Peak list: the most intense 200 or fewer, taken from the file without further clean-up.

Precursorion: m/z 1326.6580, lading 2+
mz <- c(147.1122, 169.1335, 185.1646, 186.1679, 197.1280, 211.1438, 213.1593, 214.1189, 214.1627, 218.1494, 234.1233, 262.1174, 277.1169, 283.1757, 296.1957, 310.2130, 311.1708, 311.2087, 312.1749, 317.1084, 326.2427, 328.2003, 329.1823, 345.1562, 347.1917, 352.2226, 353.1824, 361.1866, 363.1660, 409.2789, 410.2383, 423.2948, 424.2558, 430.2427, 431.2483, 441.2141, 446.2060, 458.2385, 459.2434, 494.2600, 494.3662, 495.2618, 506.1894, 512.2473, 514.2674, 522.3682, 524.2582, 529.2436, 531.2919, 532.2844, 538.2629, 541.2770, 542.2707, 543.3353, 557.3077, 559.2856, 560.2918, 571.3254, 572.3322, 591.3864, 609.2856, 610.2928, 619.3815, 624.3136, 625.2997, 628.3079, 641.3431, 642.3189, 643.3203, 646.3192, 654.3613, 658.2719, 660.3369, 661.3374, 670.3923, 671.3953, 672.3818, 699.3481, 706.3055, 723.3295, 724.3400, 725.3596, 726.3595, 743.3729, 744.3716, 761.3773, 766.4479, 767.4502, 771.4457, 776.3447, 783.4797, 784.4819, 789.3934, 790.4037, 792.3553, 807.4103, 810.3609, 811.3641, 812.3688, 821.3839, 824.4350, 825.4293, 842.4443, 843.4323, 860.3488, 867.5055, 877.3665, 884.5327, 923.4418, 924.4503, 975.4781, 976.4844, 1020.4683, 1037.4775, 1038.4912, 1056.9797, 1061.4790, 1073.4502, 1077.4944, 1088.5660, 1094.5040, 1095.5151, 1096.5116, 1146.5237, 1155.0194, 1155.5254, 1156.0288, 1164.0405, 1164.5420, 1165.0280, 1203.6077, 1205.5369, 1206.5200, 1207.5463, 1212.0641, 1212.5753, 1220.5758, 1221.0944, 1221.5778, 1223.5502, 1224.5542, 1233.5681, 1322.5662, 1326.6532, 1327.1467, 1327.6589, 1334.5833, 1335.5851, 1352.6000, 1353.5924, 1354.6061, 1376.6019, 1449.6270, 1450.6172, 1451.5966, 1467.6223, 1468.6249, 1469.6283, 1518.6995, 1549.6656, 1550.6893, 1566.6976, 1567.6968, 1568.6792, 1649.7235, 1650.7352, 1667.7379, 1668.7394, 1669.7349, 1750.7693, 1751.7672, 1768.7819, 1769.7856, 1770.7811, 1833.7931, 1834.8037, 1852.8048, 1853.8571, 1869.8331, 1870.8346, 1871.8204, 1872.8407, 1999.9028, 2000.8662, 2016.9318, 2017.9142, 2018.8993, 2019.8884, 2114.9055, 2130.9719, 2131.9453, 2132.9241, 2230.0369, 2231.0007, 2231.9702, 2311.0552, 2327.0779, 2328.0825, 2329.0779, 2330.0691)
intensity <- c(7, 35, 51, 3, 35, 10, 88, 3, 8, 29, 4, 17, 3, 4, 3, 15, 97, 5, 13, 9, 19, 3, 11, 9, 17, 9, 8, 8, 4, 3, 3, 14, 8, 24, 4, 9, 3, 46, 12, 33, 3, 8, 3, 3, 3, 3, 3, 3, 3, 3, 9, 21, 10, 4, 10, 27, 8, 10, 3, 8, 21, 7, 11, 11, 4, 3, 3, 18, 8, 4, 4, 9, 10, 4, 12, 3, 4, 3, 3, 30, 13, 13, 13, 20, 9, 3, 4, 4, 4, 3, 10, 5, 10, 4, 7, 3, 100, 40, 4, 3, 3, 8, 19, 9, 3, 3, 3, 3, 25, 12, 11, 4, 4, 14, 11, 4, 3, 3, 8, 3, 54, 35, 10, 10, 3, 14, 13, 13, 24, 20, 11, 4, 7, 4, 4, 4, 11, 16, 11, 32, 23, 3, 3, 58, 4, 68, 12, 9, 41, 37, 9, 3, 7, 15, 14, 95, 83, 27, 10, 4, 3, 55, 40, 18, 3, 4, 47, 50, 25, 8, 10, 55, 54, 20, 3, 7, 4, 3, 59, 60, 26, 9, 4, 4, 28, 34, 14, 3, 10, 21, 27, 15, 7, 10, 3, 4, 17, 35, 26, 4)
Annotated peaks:
| m/z | ion |
|---|---|
| 147.1122 | y1 |
| 218.1494 | y2 |
| 347.1917 | y3 |
| 494.2600 | y4 |
| 609.2856 | y5 |
| 723.3295 | y6 |
| 810.3609 | y7 |
| 923.4418 | y8 |
| 1037.4775 | y9 |
| 1094.5040 | y10 |
| 1223.5502 | y11 |
| 1352.6000 | y12 |
| 1467.6223 | y13 |
| 1566.6976 | y14 |
| 1667.7379 | y15 |
| 1768.7819 | y16 |
| 1869.8331 | y17 |
| 2327.0779 | y21 |
| 1164.0405 | y21²⁺ |
| 1220.5758 | y22²⁺ |
| 213.1593 | b2 |
| 326.2427 | b3 |
| 423.2948 | b4 |
| 522.3682 | b5 |
| 783.4797 | b7 |
| 329.1823 | y3-H2O |
| 706.3055 | y6-NH3 |
| 792.3553 | y7-H2O |
| 1020.4683 | y9-NH3 |
| 1205.5369 | y11-H2O |
| 1206.5200 | y11-NH3 |
| 1334.5833 | y12-H2O |
| 1549.6656 | y14-NH3 |
| 1649.7235 | y15-H2O |
| 1750.7693 | y16-H2O |
| 1751.7672 | y16-NH3 |
| 1852.8048 | y17-NH3 |
| 1056.9797 | y19-H2O²⁺ |
| 1155.0194 | y21-H2O²⁺ |
| 1155.5254 | y21-NH3²⁺ |
| 1212.0641 | y22-NH3²⁺ |
| 619.3815 | b6-NH3 |
| 766.4479 | b7-NH3 |
| 185.1646 | a2 |
| 494.3662 | a5 |
| 1326.6532 | precursor²⁺ |
| 169.1335 | int. PV-CO |
| 197.1280 | int. PV |
| 211.1438 | int. LP |
| 214.1189 | int. VN |
| 234.1233 | int. NF-CO |
| 262.1174 | int. NF |
| 277.1169 | int. FE |
| 310.2130 | int. LPV |
| 311.1708 | int. PVN |
| 317.1084 | int. SND |
| 345.1562 | int. NFT-H2O |
| 361.1866 | int. VNF |
| 363.1660 | int. NFT |
| 424.2558 | int. LPVN |
| 458.2385 | int. PVNF |
| 506.1894 | int. NDFE |
| 559.2856 | int. PVNFT |
| 660.3369 | int. PVNFTT |
| 186.1679 | a2+i |
| 214.1627 | b2+i |
| 312.1749 | int. PVN+i |
| 459.2434 | int. PVNF+i |
| 495.2618 | y4+i |
| 560.2918 | int. PVNFT+i |
| 610.2928 | y5+i |
| 661.3374 | int. PVNFTT+i |
| 767.4502 | b7-NH3+i |
| 784.4819 | b7+i |
| 811.3641 | y7+i |
| 812.3688 | y7+2i |
| 924.4503 | y8+i |
| 1095.5151 | y10+i |
| 1096.5116 | y10+2i |
| 1156.0288 | y21-NH3²⁺+i |
| 1164.5420 | y21²⁺+i |
| 1212.5753 | y22-NH3²⁺+i |
| 1224.5542 | y11+i |
| 1327.1467 | precursor²⁺+i |
| 1335.5851 | y12-H2O+i |
| 1353.5924 | y12+i |
| 1354.6061 | y12+2i |
| 1468.6249 | y13+i |
| 1469.6283 | y13+2i |
| 1567.6968 | y14+i |
| 1650.7352 | y15-H2O+i |
| 1668.7394 | y15+i |
| 1669.7349 | y15+2i |
| 1769.7856 | y16+i |
| 1770.7811 | y16+2i |
| 1870.8346 | y17+i |
| 2328.0825 | y21+i |
| 2329.0779 | y21+2i |
| 2330.0691 | y21+3i |
Candidate peptides:
1) VILPVNFTTTVDEEGNISNDFEAK (firm, 99%)
PTMs: none | Elemental formula: C117H182N28O42 | Monoisotopic mass: 2651.2966 Da | Intensity explained: 71%

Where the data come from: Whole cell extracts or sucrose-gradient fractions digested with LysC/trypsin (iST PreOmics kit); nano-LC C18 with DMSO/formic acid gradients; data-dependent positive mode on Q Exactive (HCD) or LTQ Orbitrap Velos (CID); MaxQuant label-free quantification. Sample details: organism: Bdellovibrio bacteriovorus; material: cells; extract: whole cell extract; method: Q Exactive, HCD, 120 min gradient. Peptides were produced with trypsin as the protease. Frag. method: HCD.